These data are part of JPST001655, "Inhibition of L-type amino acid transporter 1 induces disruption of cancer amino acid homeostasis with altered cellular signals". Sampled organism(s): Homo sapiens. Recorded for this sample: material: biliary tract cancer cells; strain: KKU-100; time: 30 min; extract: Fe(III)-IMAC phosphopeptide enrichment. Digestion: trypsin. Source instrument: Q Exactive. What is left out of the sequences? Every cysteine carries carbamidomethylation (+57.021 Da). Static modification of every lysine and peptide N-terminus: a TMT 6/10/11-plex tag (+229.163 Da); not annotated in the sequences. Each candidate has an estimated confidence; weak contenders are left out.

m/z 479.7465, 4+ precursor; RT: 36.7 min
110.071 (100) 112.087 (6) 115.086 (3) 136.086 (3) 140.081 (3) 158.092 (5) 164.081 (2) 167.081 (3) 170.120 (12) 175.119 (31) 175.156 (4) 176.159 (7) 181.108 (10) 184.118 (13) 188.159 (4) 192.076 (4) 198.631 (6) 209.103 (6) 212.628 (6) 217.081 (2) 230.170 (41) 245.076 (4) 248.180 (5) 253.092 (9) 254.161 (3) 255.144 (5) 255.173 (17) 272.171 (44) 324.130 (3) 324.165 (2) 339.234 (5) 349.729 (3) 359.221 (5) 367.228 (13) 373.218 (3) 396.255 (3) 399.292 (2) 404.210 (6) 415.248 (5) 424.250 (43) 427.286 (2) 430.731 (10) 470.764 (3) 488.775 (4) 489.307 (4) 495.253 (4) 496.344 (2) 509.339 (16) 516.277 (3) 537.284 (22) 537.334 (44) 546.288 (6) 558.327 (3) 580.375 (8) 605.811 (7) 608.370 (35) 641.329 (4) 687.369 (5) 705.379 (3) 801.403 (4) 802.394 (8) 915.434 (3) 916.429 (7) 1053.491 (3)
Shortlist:
1. HGLAHDEMKS(ph)PR [confident]
Matched intensity: 78%
Bonds covered: 9 of 11
Order taken from the database: M8-S10
Assigned peaks: imm(H) 110.071; imm(R-NH3) 112.087; y1-NH3 158.092; y1 175.119; AH-CO internal 181.108; b1²⁺ 184.118; AH internal 209.103; b2²⁺ 212.628; DE-CO internal 217.081; cleaved tag 230.170; DE internal 245.076; HD internal 253.092; y2-H2O 254.161; y2-NH3 255.144; y2 272.171; AHD internal 324.130; a1 339.234; y4-H3PO4²⁺ 349.729; b1 367.228; b5²⁺ 373.218; a2 396.255; y5-H3PO4²⁺ 415.248; b2 424.250; b6²⁺ 430.731; MK internal 489.307; b7²⁺ 495.253; a3 509.339; y7-H3PO4²⁺ 537.284; b3 537.334; a4 580.375; y8-H3PO4²⁺ 605.811; b4 608.370; y9-H3PO4²⁺ 641.329